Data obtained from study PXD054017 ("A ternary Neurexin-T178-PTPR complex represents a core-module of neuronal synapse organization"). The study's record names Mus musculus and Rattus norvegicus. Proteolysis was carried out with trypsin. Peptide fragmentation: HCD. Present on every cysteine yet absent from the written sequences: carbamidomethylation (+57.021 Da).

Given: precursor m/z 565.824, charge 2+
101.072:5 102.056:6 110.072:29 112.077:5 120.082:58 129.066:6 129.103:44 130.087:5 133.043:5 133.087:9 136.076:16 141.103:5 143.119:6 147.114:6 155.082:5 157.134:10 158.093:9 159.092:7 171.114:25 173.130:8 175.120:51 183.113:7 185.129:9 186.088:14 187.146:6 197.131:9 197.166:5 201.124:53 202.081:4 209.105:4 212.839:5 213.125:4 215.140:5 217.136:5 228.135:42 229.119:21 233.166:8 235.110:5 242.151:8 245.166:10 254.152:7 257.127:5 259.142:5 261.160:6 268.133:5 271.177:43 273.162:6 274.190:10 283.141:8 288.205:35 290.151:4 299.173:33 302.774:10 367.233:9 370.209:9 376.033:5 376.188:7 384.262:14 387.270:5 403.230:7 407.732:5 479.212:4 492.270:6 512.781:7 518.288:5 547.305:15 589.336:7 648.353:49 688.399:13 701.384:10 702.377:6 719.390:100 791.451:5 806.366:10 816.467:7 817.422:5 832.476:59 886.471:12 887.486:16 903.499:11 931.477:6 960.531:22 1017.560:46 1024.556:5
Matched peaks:
ion	m/z
y1 +R	175.120
y2 +V	274.190
y3 +L	387.270
y4 +C	547.305
y5 +T	648.353
y6 +A	719.390
y7 +L	832.476
y9 +GA	960.531
y10 +G	1017.560
b2 +LG	171.114
b3 +G	228.135
b4 +A	299.173
y1-NH3	158.093
y6-H2O	701.384
y7-H2O^2	407.732
a2	143.119
a4	271.177
int(GA-CO)	101.072
int(GA)	129.066
int(AL-CO)	157.134
int(AL)	185.129
int(GGA)	186.088
int(GAL)	242.151
imm C(cam)	133.043
Sequence: LGGALATCLVR
Reliability: near certain
Alternative assignments: none
Modifications: only the fixed ones
Theoretical neutral mass: 1129.6278 Da
Cleavages seen: 10 of 10
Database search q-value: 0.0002
Order taken from the database: none
Probably mixed in: KLWLMHAQVATIER, charge 3, m/z 565.99; its peaks: y5 589.336, y6 688.399, y7 816.467, y9 1024.556